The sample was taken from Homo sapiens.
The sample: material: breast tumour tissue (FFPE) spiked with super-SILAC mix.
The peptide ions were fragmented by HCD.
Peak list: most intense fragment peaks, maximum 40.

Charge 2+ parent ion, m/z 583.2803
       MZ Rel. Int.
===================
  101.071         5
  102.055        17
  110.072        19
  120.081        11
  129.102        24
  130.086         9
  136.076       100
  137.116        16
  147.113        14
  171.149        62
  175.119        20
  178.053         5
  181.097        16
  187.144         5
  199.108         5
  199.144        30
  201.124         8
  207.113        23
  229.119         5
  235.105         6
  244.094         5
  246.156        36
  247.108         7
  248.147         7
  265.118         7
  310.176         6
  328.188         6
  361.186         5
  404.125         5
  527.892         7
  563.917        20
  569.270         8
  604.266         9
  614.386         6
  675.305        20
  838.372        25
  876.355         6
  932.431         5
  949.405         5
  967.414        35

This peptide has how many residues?
Number of residues: 10.

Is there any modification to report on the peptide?
No reportable modification.

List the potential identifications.
  VVEYANEDAR | near certain

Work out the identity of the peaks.
175.119: y1; 246.156: y2; 361.186: y3; 604.266: y5; 675.305: y6; 838.372: y7; 967.414: y8; 199.144: b2; 328.188: b3; 949.405: y8-H2O; 310.176: b3-H2O; 171.149: a2; 201.124: internal-VE-CO; 229.119: internal-VE; 244.094: internal-NE; 102.055: immonium E; 136.076: immonium Y

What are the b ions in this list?
b2 and b3.

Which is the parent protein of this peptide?
Laminin subunit alpha-5 (LAMA5, O15230), residues 1112 to 1121.

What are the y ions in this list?
y1, y2, y3, y5, y6, y7 and y8.

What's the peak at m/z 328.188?
The annotation at m/z 328.188 is b3, which stands for the first 3 residues (VVE), charge 1+.